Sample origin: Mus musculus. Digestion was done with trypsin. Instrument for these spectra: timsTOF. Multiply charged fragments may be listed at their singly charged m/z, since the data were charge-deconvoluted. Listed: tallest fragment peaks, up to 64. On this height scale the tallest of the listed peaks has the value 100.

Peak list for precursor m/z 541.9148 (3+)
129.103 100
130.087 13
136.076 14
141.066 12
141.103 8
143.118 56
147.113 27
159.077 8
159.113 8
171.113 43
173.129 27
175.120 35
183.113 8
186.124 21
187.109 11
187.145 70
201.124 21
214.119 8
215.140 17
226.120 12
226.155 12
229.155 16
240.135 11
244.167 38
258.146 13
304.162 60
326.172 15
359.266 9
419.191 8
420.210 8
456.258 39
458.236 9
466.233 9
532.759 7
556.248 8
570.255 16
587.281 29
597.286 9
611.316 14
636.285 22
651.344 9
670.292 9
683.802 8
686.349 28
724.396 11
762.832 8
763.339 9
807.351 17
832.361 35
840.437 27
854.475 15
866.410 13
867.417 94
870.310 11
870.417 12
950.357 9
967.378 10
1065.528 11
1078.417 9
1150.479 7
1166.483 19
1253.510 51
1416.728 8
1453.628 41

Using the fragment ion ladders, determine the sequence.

The 3+ precursor at m/z 541.9148 corresponds to a neutral mass of 1622.723 Da.

y ions read from the C-terminal end; the starting point is water plus a proton (19.018):
y1 175.120: +156.102 = R
y2 304.162: +129.042 = E
y3 419.191: +115.029 = D
y4 556.248: +137.057 = H
y5 670.292: +114.044 = N
y6 807.351: +137.059 = H
y7 967.378: +160.027 = C(+57.02)
y9 1166.483: +199.105 = a gap that may be A + Q (this step gives no order)
y10 1253.510: +87.027 = S
y12 1453.628: +200.118 = a gap that may be L/I + S, or T + V (this step gives no order)
From the final y ion to the full peptide (MH+): 170.10 = a gap that may be A + V, or G + L/I (this step gives no order)

b series read N-terminus first; origin at a proton (1.007):
b2 171.113: +170.106 = a gap that may be A + V, or G + L/I (this step gives no order)
b3 258.146: +87.033 = S

From b 258.146, y 1253.510 and the neutral mass: 113.08 = L/I

From these steps alone: {170.106}SLS{199.105}C(cam)HNHDER. Mass does not tell L from I, so L stands for either.

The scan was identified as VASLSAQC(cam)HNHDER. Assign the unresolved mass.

The gap of 170.106 is VA, calculated 170.106.
The gap of 199.105 is AQ, calculated 199.096.
The peptide's calculated mass is 1622.722 Da.

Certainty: 0.99
Assigned peaks:
- y2, 304.162
- a2, 143.118
- y10, 1253.510
- b2, 171.113
- y12, 1453.628
- y1, 175.120
- y9, 1166.483
- y6, 807.351
- b3, 258.146
- b3-H2O, 240.135
- y7, 967.378
- y7-NH3, 950.357
- y13++ isotope, 763.339
- y5, 670.292
- y8-NH3, 1078.417
- y4, 556.248
- y11++, 683.802
- y13++, 762.832
- y3, 419.191